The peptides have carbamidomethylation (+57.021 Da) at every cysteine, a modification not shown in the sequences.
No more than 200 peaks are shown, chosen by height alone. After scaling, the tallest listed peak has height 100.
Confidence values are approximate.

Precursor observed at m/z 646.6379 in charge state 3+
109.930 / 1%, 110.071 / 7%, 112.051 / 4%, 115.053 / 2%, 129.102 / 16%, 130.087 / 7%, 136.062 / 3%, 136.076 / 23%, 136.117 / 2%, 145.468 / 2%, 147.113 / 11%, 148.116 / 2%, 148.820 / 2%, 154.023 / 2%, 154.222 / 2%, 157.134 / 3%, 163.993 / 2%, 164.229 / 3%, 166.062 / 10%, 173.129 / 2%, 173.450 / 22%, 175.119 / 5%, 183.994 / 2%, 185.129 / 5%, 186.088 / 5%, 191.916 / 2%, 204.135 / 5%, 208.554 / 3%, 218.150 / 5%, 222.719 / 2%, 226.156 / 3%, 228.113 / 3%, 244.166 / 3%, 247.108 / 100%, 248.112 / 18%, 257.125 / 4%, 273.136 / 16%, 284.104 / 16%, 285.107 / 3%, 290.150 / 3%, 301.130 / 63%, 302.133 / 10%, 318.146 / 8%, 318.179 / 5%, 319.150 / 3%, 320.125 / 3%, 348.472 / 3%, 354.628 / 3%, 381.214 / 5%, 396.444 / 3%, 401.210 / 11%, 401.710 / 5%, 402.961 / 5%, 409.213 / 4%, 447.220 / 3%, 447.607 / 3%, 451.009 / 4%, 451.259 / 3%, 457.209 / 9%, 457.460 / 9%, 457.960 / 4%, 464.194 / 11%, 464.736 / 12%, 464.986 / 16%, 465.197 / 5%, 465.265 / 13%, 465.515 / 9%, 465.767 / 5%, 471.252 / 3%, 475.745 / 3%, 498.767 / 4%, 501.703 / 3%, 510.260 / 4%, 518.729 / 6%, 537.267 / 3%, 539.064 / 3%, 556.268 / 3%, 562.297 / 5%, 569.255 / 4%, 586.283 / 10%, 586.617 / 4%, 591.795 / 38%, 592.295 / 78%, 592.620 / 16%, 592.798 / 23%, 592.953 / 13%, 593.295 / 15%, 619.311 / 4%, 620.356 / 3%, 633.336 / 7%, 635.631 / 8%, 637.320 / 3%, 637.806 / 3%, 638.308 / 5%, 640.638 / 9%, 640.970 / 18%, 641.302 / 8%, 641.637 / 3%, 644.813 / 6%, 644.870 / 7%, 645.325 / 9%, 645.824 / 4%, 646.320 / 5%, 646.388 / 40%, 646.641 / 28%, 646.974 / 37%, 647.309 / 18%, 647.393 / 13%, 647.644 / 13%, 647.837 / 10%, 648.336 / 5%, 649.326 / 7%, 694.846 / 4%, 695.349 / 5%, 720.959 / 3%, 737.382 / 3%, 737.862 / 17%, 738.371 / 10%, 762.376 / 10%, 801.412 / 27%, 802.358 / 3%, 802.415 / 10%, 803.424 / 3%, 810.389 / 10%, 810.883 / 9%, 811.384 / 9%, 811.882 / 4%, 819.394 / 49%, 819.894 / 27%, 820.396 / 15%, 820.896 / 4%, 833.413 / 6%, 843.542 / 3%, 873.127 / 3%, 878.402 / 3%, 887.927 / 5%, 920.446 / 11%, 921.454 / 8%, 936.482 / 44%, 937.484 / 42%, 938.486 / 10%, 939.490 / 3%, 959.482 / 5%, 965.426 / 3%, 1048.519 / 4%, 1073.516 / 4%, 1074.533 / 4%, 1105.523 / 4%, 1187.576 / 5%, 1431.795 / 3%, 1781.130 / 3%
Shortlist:
  YHYSSLNNGTPKEENGK (secure)
Modifications: none
Elemental formula: C83H124N24O30
Mass error: +0.2 ppm
Bonds covered: 12 of 16
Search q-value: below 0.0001
Observed mass: 1936.892 Da
Peak assignments: 147.113 y1 | 204.135 y2 | 318.179 y3 | 447.220 y4 | 801.412 y7 | 401.210 y7^2 | 959.482 y9 | 1073.516 y10 | 537.267 y10^2 | 1187.576 y11 | 737.862 y14^2 | 819.394 y15^2 | 887.927 y16^2 | 301.130 b2 | 464.194 b3 | 518.729 b9^2 | 569.255 b10^2 | 129.102 y1-18 | 130.087 y1-17 | 810.389 y15-18^2 | 802.358 b14-17^2 | 273.136 a2 | 640.638 p-18^3 | 640.970 p-17^3 | 646.641 p^3 | 110.071 imm H | 136.076 imm Y | 148.116 y1+i | 302.133 b2+i | 401.710 y7^2+i | 465.197 b3+i | 641.302 p-17^3+i | 641.637 p-17^3+2i | 646.974 p^3+i | 647.309 p^3+2i | 647.644 p^3+3i | 802.415 y7+i | 803.424 y7+2i | 819.894 y15^2+i | 820.396 y15^2+2i | 820.896 y15^2+3i

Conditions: Sample conditions: organism: mouse cecal microbiota; treatment: 100% U-13C glucose labelling; medium: deoxygenated M9 medium with 0.3 g/L sodium thioglycolate; setting: anaerobic incubation. Digest: trypsin. Setup: Orbitrap Fusion Lumos, HCD.